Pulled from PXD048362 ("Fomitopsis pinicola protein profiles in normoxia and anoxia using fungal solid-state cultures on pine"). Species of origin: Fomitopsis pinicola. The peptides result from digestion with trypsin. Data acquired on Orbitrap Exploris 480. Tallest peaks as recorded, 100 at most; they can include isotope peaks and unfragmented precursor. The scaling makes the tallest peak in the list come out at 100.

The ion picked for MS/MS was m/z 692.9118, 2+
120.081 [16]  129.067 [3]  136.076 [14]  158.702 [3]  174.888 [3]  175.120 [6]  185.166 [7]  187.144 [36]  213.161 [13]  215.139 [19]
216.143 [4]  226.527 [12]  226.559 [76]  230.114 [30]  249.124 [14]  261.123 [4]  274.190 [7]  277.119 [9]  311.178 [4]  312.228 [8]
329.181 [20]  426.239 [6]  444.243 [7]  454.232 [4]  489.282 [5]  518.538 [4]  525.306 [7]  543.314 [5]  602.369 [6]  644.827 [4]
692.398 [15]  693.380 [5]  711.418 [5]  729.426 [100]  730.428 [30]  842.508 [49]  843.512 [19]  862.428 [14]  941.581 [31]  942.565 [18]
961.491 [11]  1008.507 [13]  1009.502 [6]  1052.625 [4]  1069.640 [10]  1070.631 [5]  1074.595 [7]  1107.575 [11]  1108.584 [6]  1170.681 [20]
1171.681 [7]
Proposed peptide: TITQVLPSAVSLR
Assignment confidence: very strong
Modified residues: none
Formula: C61H109N17O19
Calculated mass: 1383.8086 Da
Precursor error: +0.3 ppm
Observed mass: 1383.809 Da
Termini: one end was not made by the enzyme
Peak assignments:
729.426 → y7
842.508 → y8
187.144 → a2
941.581 → y9
230.114 → int. TQ
730.428 → y7 iso1
329.181 → int. TQV
1170.681 → y11
843.512 → y8 iso1
215.139 → b2
213.161 → int. VL
1069.640 → y10
1171.681 → y11 iso1
525.306 → b5-H2O
185.166 → int. VL-CO
444.243 → b4
426.239 → b4-H2O
175.120 → y1
711.418 → y7-H2O
543.314 → b5
1052.625 → y10-NH3
216.143 → b2 iso1